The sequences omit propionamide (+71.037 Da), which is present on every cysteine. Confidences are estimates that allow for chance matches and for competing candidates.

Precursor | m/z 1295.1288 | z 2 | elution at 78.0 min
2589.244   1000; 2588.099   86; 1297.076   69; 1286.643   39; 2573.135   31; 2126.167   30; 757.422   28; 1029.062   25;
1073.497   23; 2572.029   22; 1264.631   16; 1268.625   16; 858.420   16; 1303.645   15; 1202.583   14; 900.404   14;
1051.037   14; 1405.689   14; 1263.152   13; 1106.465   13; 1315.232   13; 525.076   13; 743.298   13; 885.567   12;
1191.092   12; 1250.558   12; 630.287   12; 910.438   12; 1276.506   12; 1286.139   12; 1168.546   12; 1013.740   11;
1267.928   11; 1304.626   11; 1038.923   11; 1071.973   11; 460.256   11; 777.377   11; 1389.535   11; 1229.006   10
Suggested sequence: DPSM[+15.9949]SPLGVATLTPSSTCPSLVEGR - 60%; something unlisted - 40%
Measured neutral mass: 2588.243 Da
Fragment annotation: y(4) = 460.256, y(7) = 757.422, prec-CH4SO 2+ = 1263.152, b(13)-H2O = 1268.625, prec-H2O 2+ = 1286.139, b(13) = 1286.643, y(12) = 1303.645

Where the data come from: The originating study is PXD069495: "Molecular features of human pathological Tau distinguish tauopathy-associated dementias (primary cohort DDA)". The sample was sourced from Homo sapiens. Sample details: material: cerebral cortex; clinical group: chronic traumatic encephalopathy; extract: sarkosyl-insoluble fraction. The digesting enzyme was trypsin. The mass spectrometer was timsTOF Pro.